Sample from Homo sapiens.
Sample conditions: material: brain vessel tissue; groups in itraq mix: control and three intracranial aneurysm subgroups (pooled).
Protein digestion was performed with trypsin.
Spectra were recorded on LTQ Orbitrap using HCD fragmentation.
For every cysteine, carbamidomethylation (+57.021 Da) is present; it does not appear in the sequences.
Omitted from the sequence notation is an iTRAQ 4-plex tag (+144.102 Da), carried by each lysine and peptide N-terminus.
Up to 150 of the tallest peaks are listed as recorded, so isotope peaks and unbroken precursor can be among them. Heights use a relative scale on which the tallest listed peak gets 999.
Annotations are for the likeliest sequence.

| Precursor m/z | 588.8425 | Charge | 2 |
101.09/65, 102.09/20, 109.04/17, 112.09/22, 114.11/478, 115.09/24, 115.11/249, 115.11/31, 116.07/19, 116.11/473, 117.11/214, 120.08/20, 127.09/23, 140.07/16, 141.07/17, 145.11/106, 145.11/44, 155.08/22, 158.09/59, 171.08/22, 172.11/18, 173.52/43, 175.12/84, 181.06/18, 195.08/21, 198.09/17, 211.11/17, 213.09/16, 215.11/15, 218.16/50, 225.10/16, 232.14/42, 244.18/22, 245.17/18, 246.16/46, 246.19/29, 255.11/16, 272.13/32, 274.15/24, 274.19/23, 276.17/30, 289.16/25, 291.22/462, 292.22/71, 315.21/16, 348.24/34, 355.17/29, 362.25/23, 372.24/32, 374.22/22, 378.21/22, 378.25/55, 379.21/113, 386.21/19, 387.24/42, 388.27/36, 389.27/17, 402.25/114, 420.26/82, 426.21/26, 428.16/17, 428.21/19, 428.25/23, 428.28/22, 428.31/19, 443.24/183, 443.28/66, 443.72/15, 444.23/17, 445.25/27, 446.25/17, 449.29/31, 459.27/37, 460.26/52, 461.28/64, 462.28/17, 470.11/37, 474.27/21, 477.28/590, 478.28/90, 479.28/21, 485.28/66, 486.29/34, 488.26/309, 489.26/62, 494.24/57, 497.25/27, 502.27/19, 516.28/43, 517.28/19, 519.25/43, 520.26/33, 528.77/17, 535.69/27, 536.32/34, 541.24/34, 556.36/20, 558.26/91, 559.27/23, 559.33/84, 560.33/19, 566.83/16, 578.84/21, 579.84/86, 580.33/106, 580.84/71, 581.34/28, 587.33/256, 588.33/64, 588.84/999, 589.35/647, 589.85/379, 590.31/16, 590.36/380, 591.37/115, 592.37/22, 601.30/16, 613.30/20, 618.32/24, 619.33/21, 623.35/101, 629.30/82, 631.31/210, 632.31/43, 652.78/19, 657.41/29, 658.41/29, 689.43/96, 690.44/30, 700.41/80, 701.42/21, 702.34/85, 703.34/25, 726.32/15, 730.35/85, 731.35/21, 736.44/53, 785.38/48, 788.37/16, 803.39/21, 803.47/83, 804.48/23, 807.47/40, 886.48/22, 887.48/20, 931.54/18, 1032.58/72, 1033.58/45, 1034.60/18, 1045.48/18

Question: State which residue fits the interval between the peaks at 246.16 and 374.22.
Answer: The spacing of 128.06 matches glutamine (Q), whose residue mass is 128.06.

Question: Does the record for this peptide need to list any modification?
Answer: No modifications to list.

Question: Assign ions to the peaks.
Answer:
114.11,reporter
115.11,reporter
115.11,reporter
116.11,reporter
117.11,reporter
145.11,intact tag
218.16,a1
246.16,b1
274.19,y1-17
291.22,y1
292.22,y1 13C
374.22,b2
402.25,y2-18
420.26,y2
459.27,y3-18
460.26,a3
477.28,y3
478.28,y3 13C
479.28,y3 13C2
488.26,b3
489.26,b3 13C
579.84,precursor-18^2
580.33,precursor-17^2
580.84,precursor-17^2 13C
581.34,precursor-17^2 13C2
588.84,precursor^2
589.35,precursor^2 13C
589.85,precursor^2 13C2
689.43,y5
690.44,y5 13C
700.41,b5
701.42,b5 13C
803.47,y6
804.48,y6 13C
886.48,b7
887.48,b7 13C
931.54,y7

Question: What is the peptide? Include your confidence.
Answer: TQNVLGEK
Estimated probability: 0.99
Not ruled out: none close

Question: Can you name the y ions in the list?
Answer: y1, y2, y3, y5, y6 and y7.

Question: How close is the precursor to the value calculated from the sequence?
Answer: Compared with the calculated m/z (588.8450), the error amounts to -4.2 ppm.

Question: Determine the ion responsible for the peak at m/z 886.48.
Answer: That's b7 at m/z 886.48, in other words the first 7 residues (TQNVLGE), charge 1+.